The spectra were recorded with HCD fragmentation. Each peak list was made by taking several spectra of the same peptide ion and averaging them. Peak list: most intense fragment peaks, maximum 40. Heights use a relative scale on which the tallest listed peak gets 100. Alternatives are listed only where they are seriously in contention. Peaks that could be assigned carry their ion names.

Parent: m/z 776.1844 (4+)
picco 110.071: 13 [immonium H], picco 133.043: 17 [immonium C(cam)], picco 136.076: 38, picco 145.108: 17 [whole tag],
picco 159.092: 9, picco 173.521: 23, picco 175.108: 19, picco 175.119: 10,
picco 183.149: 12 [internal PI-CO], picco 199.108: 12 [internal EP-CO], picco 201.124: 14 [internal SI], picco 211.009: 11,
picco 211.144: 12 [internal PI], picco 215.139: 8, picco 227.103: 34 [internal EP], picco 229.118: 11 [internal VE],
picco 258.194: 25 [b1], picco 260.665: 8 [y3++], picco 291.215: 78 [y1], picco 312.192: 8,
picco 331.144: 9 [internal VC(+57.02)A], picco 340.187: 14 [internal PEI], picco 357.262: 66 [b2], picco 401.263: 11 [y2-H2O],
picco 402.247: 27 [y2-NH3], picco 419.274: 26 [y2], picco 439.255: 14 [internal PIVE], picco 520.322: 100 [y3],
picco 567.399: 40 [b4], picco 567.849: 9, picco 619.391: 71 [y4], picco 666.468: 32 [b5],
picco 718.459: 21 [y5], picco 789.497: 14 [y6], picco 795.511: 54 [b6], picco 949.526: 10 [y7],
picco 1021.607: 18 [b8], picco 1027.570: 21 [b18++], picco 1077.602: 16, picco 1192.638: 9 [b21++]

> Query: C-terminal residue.
Residue: lysine (K).

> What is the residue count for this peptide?
Length: 26 residues.

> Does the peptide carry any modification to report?
Yes. Modification(s): an iTRAQ 4-plex tag on the N-terminus, carbamidomethylation on C20 and an iTRAQ 4-plex tag on K26.

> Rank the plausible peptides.
- (+144.10)-LVPIVEPEILADGPHSIEVC(+57.02)AVVTQK(+144.10): 99%

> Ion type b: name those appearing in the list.
b1, b2, b4, b5, b6, b8, b18 and b21.

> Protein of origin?
Fructose-bisphosphate aldolase (FBPA, Q7KQL9), residues 190 to 215.

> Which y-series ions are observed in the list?
y1, y2, y3, y4, y5, y6 and y7.

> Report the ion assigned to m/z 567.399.
mz=567.399; ion=b4; description=the first 4 residues (LVPI), charge 1+